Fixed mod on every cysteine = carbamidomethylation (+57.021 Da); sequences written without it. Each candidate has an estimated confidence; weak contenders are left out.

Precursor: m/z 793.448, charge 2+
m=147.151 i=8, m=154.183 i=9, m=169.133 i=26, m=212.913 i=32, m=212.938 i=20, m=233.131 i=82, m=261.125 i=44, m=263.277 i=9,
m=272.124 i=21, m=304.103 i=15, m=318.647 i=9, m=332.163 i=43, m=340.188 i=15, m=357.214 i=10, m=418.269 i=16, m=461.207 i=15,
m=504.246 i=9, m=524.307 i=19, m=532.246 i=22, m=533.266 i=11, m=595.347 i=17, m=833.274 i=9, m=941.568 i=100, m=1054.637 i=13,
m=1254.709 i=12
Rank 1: M(ox)IAEAIPELK(prop)ASIK
Certainty: doubtful, 35%
Close rivals: none close
Observed mass: 1584.881 Da
Peak assignments: a2 = 233.13, b2 = 261.13, internal AEA = 272.12, b3 = 332.16, internal IPE = 340.19, y4 = 418.27, b4 = 461.21, a5 = 504.25, internal PELK(prop) = 524.31, b5 = 532.25, internal PELK(prop)A = 595.35, y8 = 941.57, y9 = 1054.64, y11 = 1254.71

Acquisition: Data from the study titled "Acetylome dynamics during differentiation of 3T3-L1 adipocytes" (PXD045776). The sample was obtained from Mus musculus. The sample: strain: 3T3-L1; material: differentiating adipocyte cells; extract: acetyl-lysine peptide immunoaffinity enrichment. Digestion: trypsin. Mass spectrometer: Q Exactive HF.